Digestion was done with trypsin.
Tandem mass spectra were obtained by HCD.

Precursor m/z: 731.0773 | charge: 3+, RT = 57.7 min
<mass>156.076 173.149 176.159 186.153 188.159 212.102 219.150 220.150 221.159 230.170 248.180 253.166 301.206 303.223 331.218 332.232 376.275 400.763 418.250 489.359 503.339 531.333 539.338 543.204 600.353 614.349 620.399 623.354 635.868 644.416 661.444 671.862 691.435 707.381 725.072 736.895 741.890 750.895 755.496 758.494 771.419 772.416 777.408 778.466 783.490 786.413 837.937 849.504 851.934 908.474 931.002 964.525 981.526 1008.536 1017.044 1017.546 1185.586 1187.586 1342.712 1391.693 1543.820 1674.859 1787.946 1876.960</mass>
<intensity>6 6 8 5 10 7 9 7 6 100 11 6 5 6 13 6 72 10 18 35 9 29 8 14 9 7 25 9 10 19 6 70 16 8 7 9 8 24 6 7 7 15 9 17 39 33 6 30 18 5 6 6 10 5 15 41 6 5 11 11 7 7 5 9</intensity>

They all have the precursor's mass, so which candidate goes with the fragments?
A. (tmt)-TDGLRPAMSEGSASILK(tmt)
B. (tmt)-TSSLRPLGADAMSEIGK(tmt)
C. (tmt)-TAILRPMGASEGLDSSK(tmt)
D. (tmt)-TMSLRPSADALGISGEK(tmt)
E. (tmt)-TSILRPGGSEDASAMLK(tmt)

Answer: E
The b and y ions that match come to 6 for A, 7 for B, 8 for C, 5 for D and 22 for E.

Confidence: confident, 99%
What each peak is: 212.10 internal PGG | 230.17 intact tag | 303.22 a1 | 331.22 b1 | 376.28 y1 | 400.76 b5 2+ | 418.25 b2 | 489.36 y2 | 503.34 a3 | 531.33 b3 | 543.20 internal PGGSED | 614.35 b10 2+ | 620.40 y3 | 644.42 b4 | 671.86 b11 2+ | 691.44 y4 | 707.38 b12 2+ | 725.07 precursor-H2O 3+ | 741.89 b13-H2O 2+ | 750.90 b13 2+ | 777.41 b14-H2O 2+ | 778.47 y5 | 783.49 b5-NH3 | 786.41 b14 2+ | 849.50 y6 | 851.93 b15 2+ | 908.47 b16 2+ | 931.00 y16 2+ | 964.53 y7 | 1342.71 b11 | 1391.69 y12